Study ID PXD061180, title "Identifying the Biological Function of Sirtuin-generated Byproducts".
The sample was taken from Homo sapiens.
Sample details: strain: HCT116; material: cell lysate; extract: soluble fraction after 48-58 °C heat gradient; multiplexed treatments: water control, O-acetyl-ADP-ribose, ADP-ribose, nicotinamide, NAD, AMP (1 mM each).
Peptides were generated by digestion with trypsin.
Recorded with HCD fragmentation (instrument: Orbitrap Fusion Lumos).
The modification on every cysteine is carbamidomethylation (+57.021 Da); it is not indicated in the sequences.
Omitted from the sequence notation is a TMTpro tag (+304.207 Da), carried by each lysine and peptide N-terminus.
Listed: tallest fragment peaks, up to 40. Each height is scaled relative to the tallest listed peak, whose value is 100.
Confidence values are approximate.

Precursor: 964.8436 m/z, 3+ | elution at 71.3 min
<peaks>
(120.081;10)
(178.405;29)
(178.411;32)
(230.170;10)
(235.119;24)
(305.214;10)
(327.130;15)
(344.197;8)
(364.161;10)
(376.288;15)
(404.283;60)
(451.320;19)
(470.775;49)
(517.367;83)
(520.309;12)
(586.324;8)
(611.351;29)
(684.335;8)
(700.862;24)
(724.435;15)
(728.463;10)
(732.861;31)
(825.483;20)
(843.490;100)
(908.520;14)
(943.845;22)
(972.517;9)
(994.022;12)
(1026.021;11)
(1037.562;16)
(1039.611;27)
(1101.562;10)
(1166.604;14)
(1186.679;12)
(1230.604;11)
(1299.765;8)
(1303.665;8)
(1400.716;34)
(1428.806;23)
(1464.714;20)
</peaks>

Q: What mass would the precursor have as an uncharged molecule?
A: With 1.00728 as the proton mass, (m/z − 1.00728) × 3 = 2891.509 Da.

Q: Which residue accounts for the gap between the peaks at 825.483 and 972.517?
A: The residue mass of methionine (M) with oxidation is 147.035, which matches the gap of 147.034.

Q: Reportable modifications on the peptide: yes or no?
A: Yes. To report: oxidation on M15.

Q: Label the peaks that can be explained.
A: 451.32 [y1 +K]; 611.35 [y2 +C]; 724.44 [y3 +L]; 825.48 [y4 +T]; 972.52 [y5 +M[+15.9949]]; 1101.56 [y6 +E]; 1230.60 [y7 +E]; 684.34 [y8²⁺ +H]; 1464.71 [y9 +P]; 732.86 [y9²⁺]; 404.28 [b1 +V]; 517.37 [b2 +L]; 728.46 [b4 +PN]; 843.49 [b5 +D]; 1039.61 [b7 +PV]; 1186.68 [b8 +F]; 1299.77 [b9 +L]; 1428.81 [b10 +E]; 908.52 [y5-CH4SO]; 1037.56 [y6-CH4SO]; 1166.60 [y7-CH4SO]; 1303.67 [y8-CH4SO]; 1400.72 [y9-CH4SO]; 700.86 [y9-CH4SO²⁺]; 376.29 [a1]; 235.12 [PH internal]; 327.13 [PND internal]; 344.20 [PVF internal]; 364.16 [EPH internal]; 586.32 [PVFLE internal]; 120.08 [imm F]; 305.21 [tag ion]

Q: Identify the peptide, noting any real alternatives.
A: VLPNDPVFLEPHEEM[+15.9949]TLCK (0.99)